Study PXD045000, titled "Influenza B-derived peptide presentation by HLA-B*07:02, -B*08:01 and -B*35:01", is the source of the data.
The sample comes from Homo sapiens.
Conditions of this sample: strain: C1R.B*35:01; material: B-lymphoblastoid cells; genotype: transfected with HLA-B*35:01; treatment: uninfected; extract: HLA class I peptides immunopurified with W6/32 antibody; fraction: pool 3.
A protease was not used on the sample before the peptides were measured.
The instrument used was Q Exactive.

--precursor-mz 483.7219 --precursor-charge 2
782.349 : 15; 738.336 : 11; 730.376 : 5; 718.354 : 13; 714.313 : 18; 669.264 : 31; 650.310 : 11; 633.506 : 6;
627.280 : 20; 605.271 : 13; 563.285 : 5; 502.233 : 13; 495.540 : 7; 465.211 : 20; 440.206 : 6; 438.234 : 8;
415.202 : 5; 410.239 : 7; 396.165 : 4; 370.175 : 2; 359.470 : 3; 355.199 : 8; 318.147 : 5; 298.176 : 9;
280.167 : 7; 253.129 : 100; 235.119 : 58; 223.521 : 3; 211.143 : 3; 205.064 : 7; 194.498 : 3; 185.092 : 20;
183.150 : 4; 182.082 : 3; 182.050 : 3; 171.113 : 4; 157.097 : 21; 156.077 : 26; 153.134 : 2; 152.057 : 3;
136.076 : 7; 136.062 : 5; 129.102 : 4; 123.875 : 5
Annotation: y1 156.077, y2 253.129, y4 465.211, y6 669.264, y7 782.349, y8 2+ 440.206, b2 185.092, b3 298.176, b4 355.199, b5 502.233, b7 714.313, y2-H2O 235.119, y6-CH4SO 605.271, y7-CH4SO 718.354, b3-H2O 280.167, b5-CH4SO 438.234, b7-CH4SO 650.310, a2 157.097, int. LG 171.113, int. PL-CO 183.150, int. GM[Oxidation] 205.064, int. PL 211.143, int. LGM[Oxidation] 318.147, int. PLGM[Oxidation] 415.202, int. PLGM[Oxidation]PD 627.280
Putative peptide: SPLGM[Oxidation]PDPH 0.99
Formula: C41H63N11O14S
Calculated mass: 965.4277 Da
Backbone bonds with an ion: 7 of 8
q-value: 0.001
Source protein: Fc receptor-like A (FCRLA, Q7L513)
Position in protein: 308-316
Species: Homo sapiens